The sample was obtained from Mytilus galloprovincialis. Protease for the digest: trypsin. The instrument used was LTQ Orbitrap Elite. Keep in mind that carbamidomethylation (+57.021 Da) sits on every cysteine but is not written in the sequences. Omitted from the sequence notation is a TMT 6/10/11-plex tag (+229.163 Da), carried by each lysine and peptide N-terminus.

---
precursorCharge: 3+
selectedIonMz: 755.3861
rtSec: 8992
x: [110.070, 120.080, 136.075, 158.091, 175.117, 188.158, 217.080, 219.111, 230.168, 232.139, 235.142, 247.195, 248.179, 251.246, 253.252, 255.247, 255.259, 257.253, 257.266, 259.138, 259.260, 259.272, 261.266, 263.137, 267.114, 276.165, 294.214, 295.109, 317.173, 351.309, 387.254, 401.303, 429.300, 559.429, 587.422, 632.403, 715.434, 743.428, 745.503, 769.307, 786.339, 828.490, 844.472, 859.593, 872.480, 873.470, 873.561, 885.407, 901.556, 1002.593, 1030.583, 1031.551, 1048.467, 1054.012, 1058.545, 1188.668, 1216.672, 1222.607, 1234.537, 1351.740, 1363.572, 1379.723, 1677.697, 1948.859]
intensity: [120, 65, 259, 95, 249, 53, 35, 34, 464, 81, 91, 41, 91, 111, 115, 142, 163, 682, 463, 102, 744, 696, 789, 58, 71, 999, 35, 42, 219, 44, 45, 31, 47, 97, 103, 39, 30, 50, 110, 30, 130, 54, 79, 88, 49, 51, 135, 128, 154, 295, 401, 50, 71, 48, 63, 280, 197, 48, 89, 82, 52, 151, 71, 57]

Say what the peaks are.
y1 +R = 175.12, y2 +T = 276.17, y6 = 786.34, y7 +V = 885.41, y8 +Y = 1048.47, y9 +W = 1234.54, y10 +E = 1363.57, b1 +K = 587.42, b1++ = 294.21, b2++ +W = 387.25, b3 +Q = 901.56, b5 +EW = 1216.67, b6 +Y = 1379.72, y1-NH3 = 158.09, y2-NH3 = 259.14, y6-NH3 = 769.31, a1 = 559.43, a2 = 745.50, a3 = 873.56, a6 = 1351.74, imm. Y = 136.08, cleaved tag = 230.17

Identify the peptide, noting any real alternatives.
KWQEWYVYMTDTR
Reliability: 99%

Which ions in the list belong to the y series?
y1, y2, y6, y7, y8, y9 and y10.